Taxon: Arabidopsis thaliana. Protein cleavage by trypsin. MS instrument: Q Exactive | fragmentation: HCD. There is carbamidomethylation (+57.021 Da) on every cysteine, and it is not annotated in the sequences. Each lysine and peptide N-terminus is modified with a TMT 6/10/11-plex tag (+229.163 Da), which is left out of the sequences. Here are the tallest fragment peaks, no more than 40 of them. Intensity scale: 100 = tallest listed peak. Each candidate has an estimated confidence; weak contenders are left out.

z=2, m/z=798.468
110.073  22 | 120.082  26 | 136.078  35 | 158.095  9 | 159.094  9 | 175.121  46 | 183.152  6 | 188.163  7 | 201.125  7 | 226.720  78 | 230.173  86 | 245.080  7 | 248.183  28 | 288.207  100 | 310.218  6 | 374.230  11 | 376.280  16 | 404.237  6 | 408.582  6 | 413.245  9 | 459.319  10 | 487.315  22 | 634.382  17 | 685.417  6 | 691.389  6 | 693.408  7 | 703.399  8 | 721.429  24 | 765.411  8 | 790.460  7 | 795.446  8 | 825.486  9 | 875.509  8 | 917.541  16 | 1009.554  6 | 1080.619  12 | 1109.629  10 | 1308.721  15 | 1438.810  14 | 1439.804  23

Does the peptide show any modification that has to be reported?
The answer is no.

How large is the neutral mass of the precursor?
1594.921 Da, from (m/z − 1.00728) × 2.

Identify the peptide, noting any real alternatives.
SGIFSPVYIDLR 99%

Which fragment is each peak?
y2 (288.21), tag ion (230.17), y1 (175.12), imm(Y) (136.08), imm(F) (120.08), b5 (721.43), b3 (487.32), b4 (634.38), b7 (917.54), b10 (1308.72), b8 (1080.62), b2 (374.23), y9 (1109.63), a3 (459.32), y1-17 (158.10), b5-18 (703.40), y7 (875.51)

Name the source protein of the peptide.
Uridine 5'-monophosphate synthase (PYRE-F, Q42586), residues 26 to 37; number of other genes with the same peptide: 2.

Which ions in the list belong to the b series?
b2, b3, b4, b5, b7, b8 and b10.